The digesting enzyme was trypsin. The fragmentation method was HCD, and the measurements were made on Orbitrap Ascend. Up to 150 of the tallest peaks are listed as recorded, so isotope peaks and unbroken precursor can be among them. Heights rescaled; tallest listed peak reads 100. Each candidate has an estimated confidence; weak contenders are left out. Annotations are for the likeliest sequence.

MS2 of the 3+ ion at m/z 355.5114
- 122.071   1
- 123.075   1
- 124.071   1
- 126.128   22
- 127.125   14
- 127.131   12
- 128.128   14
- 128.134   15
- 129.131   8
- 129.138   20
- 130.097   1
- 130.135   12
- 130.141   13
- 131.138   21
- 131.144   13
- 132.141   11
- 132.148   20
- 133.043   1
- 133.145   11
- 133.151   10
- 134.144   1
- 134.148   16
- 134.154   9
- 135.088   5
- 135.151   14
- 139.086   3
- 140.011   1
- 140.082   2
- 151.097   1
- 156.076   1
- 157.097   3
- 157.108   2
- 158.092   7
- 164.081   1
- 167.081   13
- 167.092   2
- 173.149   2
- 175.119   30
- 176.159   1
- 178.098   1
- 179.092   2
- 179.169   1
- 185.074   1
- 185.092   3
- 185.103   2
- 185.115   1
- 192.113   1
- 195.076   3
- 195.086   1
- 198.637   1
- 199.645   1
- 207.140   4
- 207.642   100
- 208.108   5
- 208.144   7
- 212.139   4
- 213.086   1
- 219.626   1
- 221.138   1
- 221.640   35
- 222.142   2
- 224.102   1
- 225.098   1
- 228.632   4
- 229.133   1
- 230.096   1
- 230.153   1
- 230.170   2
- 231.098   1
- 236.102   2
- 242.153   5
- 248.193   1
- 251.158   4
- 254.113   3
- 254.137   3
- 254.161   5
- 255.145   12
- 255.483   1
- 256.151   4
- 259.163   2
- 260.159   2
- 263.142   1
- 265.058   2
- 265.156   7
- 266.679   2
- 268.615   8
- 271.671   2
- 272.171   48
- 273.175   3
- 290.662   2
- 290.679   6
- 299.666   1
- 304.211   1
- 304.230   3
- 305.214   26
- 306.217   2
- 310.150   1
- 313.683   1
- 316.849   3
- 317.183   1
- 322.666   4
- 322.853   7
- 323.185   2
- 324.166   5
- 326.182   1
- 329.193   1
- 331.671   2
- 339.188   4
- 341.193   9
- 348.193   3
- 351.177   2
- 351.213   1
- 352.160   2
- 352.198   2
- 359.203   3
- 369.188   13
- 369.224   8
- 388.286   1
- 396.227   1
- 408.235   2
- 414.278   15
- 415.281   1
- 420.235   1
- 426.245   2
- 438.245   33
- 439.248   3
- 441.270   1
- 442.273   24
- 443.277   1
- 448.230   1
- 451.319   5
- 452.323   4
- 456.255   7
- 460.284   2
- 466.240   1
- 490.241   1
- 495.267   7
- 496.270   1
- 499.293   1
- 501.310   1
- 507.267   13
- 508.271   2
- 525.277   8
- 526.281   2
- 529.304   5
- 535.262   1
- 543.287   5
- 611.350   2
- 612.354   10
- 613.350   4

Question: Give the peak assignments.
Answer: [(126.128, "reporter ion"), (127.125, "reporter ion"), (127.131, "reporter ion"), (128.128, "reporter ion"), (128.134, "reporter ion"), (129.131, "reporter ion"), (129.138, "reporter ion"), (130.135, "reporter ion"), (130.141, "reporter ion"), (131.138, "reporter ion"), (131.144, "reporter ion"), (132.141, "reporter ion"), (132.148, "reporter ion"), (133.145, "reporter ion"), (133.151, "reporter ion"), (134.144, "reporter ion"), (134.148, "reporter ion"), (134.154, "reporter ion"), (135.151, "reporter ion"), (157.108, "y1-H2O"), (158.092, "y1-NH3"), (175.119, "y1"), (213.086, "b2-CH4SO"), (221.640, "y4++"), (222.142, "y4++ isotope"), (254.161, "y2-H2O"), (255.145, "y2-NH3"), (256.151, "y2-NH3 isotope"), (272.171, "y2"), (273.175, "y2 isotope"), (329.193, "y3"), (359.203, "y7++"), (438.245, "y9++"), (442.273, "y4"), (443.277, "y4 isotope"), (499.293, "y5")]

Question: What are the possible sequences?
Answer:
  [Acetyl]-M[Oxidation]SAFAGLGPR (0.90)